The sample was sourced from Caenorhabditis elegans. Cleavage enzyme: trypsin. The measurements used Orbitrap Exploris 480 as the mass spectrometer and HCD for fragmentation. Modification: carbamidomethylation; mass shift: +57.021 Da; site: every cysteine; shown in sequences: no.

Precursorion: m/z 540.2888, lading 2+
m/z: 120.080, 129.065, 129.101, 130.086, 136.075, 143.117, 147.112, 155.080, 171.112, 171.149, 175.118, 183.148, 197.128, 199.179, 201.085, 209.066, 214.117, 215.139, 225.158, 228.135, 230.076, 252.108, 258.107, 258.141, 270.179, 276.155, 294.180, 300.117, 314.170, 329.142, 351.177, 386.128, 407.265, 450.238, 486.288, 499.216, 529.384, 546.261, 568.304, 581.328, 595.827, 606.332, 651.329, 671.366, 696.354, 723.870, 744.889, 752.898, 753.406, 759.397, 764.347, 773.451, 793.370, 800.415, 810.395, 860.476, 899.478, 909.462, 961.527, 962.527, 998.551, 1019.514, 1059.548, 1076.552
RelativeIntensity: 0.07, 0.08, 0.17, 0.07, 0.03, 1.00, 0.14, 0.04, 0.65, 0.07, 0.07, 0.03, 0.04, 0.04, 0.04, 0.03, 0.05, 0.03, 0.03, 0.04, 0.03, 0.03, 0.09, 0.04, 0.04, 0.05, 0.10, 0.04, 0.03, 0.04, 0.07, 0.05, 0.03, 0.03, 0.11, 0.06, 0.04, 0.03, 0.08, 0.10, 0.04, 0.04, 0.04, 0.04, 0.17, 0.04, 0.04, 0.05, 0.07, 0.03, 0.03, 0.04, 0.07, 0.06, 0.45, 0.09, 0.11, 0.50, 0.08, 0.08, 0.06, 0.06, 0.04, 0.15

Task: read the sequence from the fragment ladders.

The precursor is at m/z 540.2888, its charge is 2+, and its neutral mass is 1078.563 Da.

y fragments, read from the C-terminus, starting with one water and one proton (19.018):
y1 147.112: +128.094 = K
y2 294.180: +147.068 = F
y3 407.265: +113.085 = L/I
y5 581.328: +174.063 = maybe S + S
y6 696.354: +115.026 = D
y7 810.395: +114.041 = N
y8 909.462: +99.067 = V
Delta mass, final y ion to intact peptide (MH+): 170.11 = perhaps A + V, or G + L/I (order unknown)

b series, read from the N-terminus, starting from a proton (1.007):
b2 171.112: +170.105 = perhaps A + V, or G + L/I (order unknown)
b3 270.179: +99.067 = V

What the steps support is [170.105]VND[174.063]LFK; they leave the rest open. Each L may be isoleucine.

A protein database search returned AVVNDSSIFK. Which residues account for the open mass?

AV accounts for the 170.105 gap (calc. 170.106).
SS accounts for the 174.063 gap (calc. 174.064).
Calculated mass 1078.566 Da; observed 1078.563 Da.

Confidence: 99%
Interpreted peaks: 143.117 (a2), 171.112 (b2), 909.462 (y8), 810.395 (y7), 129.101 (y1-H2O), 696.354 (y6), 147.112 (y1), 294.180 (y2), 581.328 (y5), 120.080 (F immonium), 130.086 (y1-NH3), 793.370 (y7-NH3), 214.117 (VN internal), 329.142 (VND internal), 270.179 (b3), 407.265 (y3), 230.076 (ND internal)